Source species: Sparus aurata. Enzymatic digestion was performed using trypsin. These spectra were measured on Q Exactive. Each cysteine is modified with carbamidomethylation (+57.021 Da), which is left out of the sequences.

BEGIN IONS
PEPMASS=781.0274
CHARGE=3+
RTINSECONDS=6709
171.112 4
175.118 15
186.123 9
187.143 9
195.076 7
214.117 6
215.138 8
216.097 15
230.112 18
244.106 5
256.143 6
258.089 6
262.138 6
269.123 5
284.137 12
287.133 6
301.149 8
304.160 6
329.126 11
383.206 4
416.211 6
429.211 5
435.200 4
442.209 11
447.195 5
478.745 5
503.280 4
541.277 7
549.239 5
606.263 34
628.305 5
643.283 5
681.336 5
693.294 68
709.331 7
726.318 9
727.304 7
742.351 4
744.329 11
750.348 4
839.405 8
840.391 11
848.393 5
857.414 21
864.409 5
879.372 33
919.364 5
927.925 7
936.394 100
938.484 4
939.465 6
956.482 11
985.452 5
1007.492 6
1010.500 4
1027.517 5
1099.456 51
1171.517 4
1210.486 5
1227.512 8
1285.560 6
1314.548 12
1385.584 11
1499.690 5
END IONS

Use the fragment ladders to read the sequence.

The neutral mass calculated from the precursor m/z 781.0274 and charge 3+ is 2340.060 Da.

y ions read from the C-terminal end; the starting point is water plus a proton (19.018):
y1 175.118: +156.100 = R
y2 304.160: +129.042 = E
y3 435.200: +131.040 = M
y4 549.239: +114.039 = N
y5 606.263: +57.024 = G
y6 693.294: +87.031 = S
y7 879.372: +186.078 = W
y8 936.394: +57.022 = G
y9 1099.456: +163.062 = Y
y10 1227.512: +128.056 = Q
y11 1314.548: +87.036 = S
y12 1385.584: +71.036 = A
Last y ion to MH+: 955.48 = a gap, not read here

b series (read from the N-terminus; start 1.007, a proton):
b2 215.138: +214.131 = a gap, perhaps L/I + T
b4 416.211: +201.073 = a gap, perhaps N + S
b 744.329: +328.118 = a gap, not read here
b 857.414: +113.085 = L/I
b 956.482: +99.068 = V
b 1027.517: +71.035 = A

Reading, N- to C-terminus: [214.131][201.073][328.118]LVASQYGWSGNMER (unresolved stretches are given as masses). Any L could be I.

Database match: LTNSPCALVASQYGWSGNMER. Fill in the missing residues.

214.131: LT, 214.132 by calculation
201.073: NS, 201.075 by calculation
328.118: PC[Carbamidomethyl]A, 328.121 by calculation
Peptide mass: 2340.063 Da (calculated).

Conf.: secure
Fragment ions: 171.112: VA internal, 175.118: y(1), 187.143: a(2), 215.138: b(2), 216.097: TN internal, 244.106: GW internal, 258.089: PC internal, 287.133: y(2)-NH3, 304.160: y(2), 329.126: PCA internal, 416.211: b(4), 435.200: y(3), 442.209: PCAL internal, 541.277: PCALV internal, 549.239: y(4), 606.263: y(5), 693.294: y(6), 726.318: b(7)-H2O, 727.304: b(7)-NH3, 744.329: b(7), 839.405: b(8)-H2O, 840.391: b(8)-NH3, 857.414: b(8), 879.372: y(7), 919.364: y(8)-NH3, 936.394: y(8), 956.482: b(9), 1010.500: b(10)-NH3, 1027.517: b(10), 1099.456: y(9), 1210.486: y(10)-NH3, 1227.512: y(10), 1314.548: y(11), 1385.584: y(12)